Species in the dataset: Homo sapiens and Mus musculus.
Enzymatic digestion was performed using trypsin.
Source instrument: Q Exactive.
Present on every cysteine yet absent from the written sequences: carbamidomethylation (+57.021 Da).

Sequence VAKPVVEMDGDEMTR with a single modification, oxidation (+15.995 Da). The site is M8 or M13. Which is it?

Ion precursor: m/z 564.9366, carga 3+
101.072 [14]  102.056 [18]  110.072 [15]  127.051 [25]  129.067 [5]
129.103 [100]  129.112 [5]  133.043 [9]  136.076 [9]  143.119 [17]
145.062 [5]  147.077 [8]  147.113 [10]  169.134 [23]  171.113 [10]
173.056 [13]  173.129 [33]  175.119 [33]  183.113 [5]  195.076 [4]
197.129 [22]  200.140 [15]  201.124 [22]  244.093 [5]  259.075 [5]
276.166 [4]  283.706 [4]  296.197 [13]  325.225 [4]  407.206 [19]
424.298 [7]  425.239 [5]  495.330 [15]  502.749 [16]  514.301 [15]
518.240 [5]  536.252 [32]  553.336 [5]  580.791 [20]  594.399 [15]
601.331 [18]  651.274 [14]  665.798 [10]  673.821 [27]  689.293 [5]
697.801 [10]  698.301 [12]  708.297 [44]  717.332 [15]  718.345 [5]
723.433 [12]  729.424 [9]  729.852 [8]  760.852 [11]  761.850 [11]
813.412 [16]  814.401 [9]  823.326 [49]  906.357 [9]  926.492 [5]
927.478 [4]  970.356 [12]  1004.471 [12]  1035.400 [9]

The observation of y4 at 536.252, y6 at 708.297 and y7 at 823.326 is consistent with M8 and inconsistent with M13. The site is M8, that is, VAKPVVEM[+15.9949]DGDEMTR.

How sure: secure
Annotated peaks:
175.119 → y1
276.166 → y2
407.206 → y3
536.252 → y4
651.274 → y5
708.297 → y6
823.326 → y7
970.356 → y8
697.801 → y12 2+
761.850 → y13 2+
171.113 → b2
495.330 → b5
594.399 → b6
723.433 → b7
518.240 → y4-H2O
906.357 → y8-CH4SO
1035.400 → y9-CH4SO
665.798 → y12-CH4SO 2+
689.293 → y12-NH3 2+
729.852 → y13-CH4SO 2+
143.119 → a2
296.197 → internal-PVV
325.225 → internal-KPV
425.239 → internal-PVVE
102.056 → Imm-E
129.112 → Imm-R
698.301 → y12 2+ 13C